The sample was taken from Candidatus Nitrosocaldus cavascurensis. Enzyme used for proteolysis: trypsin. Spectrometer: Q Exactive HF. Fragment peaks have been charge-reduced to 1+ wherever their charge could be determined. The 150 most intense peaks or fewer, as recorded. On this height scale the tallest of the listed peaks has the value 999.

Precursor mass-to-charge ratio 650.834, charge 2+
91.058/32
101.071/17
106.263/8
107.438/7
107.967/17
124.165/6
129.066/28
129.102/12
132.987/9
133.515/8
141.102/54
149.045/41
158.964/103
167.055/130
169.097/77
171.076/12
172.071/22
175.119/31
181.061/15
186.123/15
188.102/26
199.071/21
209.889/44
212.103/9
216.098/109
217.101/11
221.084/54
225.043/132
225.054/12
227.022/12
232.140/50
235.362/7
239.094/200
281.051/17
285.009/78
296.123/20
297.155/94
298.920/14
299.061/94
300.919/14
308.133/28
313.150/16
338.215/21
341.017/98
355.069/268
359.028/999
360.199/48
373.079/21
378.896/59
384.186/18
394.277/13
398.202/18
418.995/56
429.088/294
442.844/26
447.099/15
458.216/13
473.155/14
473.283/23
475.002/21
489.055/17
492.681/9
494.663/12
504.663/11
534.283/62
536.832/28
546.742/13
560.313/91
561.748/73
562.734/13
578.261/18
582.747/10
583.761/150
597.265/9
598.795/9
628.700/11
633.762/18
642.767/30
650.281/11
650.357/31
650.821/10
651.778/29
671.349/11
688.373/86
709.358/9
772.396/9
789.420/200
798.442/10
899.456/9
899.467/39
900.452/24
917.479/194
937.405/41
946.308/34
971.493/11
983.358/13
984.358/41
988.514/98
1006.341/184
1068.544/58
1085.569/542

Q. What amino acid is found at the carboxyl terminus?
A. Arginine [R].

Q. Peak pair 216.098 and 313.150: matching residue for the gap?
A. The gap comes to 97.052. The residue that fits is proline (P), residue mass 97.053.

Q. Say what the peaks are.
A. 175.119: y1+, 232.140: y2+, 360.199: y3+, 473.283: y4+, 560.313: y5+, 688.373: y6+, 789.420: y7+, 917.479: y8+, 988.514: y9+, 1085.569: y10+, 216.098: b2+, 313.150: b3+, 384.186: b4+, 671.349: y6-NH3+, 772.396: y7-NH3+, 899.467: y8-H2O+, 900.452: y8-NH3+, 971.493: y9-NH3+, 1068.544: y10-NH3+, 534.283: y10-H2O++, 199.071: b2-NH3+, 296.123: b3-NH3+, 188.102: a2+, 297.155: internal PAQ, 398.202: internal PAQT, 101.071: Q immonium, 217.101: b2+ isotope

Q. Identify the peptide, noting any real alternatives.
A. TNPAQTQSIQGR 0.99

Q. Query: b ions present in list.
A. b2, b3 and b4.

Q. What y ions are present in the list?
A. y1, y2, y3, y4, y5, y6, y7, y8, y9 and y10.